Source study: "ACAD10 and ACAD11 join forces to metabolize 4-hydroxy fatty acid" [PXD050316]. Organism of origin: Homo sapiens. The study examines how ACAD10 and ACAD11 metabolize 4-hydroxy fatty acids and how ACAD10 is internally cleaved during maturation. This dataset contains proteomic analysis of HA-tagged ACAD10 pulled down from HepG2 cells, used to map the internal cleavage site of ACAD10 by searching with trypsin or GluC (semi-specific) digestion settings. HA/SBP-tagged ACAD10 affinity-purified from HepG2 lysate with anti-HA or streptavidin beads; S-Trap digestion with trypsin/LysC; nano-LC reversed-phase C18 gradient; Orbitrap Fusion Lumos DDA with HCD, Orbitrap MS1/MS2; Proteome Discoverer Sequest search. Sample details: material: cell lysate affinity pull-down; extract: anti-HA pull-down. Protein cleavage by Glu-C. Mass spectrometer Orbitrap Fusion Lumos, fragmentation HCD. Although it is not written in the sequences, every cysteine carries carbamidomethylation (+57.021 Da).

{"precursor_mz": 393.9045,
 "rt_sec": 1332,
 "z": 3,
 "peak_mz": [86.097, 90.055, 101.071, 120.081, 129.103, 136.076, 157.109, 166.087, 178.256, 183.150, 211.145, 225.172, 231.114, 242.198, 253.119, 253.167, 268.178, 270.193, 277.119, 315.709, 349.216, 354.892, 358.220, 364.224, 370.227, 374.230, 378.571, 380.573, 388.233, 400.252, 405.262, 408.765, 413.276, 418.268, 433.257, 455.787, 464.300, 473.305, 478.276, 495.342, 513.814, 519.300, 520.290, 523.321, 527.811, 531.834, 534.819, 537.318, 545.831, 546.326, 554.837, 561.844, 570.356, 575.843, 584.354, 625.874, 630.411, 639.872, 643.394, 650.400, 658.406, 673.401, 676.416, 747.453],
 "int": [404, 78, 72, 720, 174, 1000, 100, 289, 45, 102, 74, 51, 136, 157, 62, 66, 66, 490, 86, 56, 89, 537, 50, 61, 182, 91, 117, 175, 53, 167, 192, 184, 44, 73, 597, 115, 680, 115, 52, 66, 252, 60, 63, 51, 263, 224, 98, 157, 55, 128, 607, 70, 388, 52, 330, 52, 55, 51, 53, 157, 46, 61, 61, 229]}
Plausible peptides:
#1 RLYPLRKYA [0.99]
Mods: none | Precursor mass error: -0.6 ppm | Matched intensity: 45% | Backbone bonds with an ion: 7 of 8 | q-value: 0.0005 | Residues whose order the peaks leave open: R1-L2
Annotation: 136.076 [immonium Y], 464.300 [b7++], 433.257 [b3], 270.193 [b2], 86.097 [immonium L/I], 747.453 [y6], 405.262 [a3], 400.252 [b6++], 242.198 [a2], 650.400 [y5], 537.318 [y4], 455.787 [b7-NH3++], 183.150 [int(PL-CO)], 374.230 [y6++], 90.055 [y1], 211.145 [int(PL)], 253.167 [b2-NH3], 495.342 [int(PLRK)], 520.290 [y4-NH3], 253.119 [y2], 545.831 [b8++], 643.394 [b5], 388.233 [p-NH3+++], 658.406 [int(PLRKY)]